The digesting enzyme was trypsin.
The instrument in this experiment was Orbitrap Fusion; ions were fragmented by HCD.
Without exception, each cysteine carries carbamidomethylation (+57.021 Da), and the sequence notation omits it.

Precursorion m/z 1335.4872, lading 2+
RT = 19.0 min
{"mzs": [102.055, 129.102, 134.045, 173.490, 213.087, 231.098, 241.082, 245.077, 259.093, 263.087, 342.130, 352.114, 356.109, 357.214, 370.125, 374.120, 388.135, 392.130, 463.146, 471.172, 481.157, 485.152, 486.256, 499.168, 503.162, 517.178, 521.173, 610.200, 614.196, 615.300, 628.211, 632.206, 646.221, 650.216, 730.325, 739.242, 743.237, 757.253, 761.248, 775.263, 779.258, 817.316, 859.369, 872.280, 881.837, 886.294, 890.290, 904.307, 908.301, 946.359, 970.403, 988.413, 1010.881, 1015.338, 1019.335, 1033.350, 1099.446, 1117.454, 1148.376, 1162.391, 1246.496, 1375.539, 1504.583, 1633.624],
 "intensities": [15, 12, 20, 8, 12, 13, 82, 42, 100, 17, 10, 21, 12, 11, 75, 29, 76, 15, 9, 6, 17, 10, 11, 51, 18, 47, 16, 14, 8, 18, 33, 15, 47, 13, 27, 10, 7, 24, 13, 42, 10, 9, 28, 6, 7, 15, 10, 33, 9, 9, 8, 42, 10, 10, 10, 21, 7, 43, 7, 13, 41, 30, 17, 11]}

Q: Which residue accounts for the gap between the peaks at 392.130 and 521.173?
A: The distance between the peaks is 129.043, which fits the residue mass of glutamate (E), 129.043.

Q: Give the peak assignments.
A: imm. E (102.055), y1+ (134.045), y2-H2O+ (245.077), y2+ (263.087), b3+ (357.214), internal EEE-H2O (370.125), y3-H2O+ (374.120), internal EEE (388.135), y3+ (392.130), b4+ (486.256), y4-H2O+ (503.162), internal EEEE (517.178), y4+ (521.173), b5+ (615.300), y5-H2O+ (632.206), y5+ (650.216), b6+ (730.325), y6-H2O+ (761.248), y6+ (779.258), b13++ (817.316), b7+ (859.369), b14++ (881.837), y7-H2O+ (890.290), y7+ (908.301), b15++ (946.359), b8-H2O+ (970.403), b8+ (988.413), b16++ (1010.881), y8-H2O+ (1019.335), b9-H2O+ (1099.446), b9+ (1117.454), y9-H2O+ (1148.376), b10+ (1246.496), b11+ (1375.539), b12+ (1504.583), b13+ (1633.624)

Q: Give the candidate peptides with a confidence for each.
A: KVEEEDEEEEEEEEEEEEEED, 0.99

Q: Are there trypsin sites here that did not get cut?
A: 1 altogether: after K1.